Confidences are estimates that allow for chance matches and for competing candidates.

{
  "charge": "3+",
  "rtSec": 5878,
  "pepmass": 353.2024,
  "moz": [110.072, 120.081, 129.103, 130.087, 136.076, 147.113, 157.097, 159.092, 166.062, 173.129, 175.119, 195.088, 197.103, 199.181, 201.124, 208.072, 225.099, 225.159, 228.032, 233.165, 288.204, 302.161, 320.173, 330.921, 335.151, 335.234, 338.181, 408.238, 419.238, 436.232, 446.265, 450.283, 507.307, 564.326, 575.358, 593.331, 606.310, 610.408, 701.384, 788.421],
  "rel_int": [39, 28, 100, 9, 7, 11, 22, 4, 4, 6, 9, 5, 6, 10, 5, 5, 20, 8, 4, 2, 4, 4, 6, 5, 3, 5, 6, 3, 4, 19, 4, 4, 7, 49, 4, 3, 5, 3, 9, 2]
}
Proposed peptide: (carb)-ILSHGGFRK
ID confidence: 0.99
Monoisotopic mass: 1056.5829 Da
Matched intensity: 73%
Bond coverage: 7 of 8
Protein's organism: Homo sapiens
Precursor neutral mass: 1056.585 Da
Peaks accounted for: imm(H) at 110.072; imm(F) at 120.081; a1 at 129.103; y1-NH3 at 130.087; y1 at 147.113; b1 at 157.097; LS-CO internal at 173.129; HG internal at 195.088; SH-CO internal at 197.103; LS internal at 201.124; SH internal at 225.099; LSH-H2O internal at 320.173; LSH internal at 338.181; y3 at 450.283; y4 at 507.307; y5 at 564.326; y6 at 701.384; y7 at 788.421

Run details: Sample from Homo sapiens. Enzyme: trypsin. Method used for fragmentation: HCD.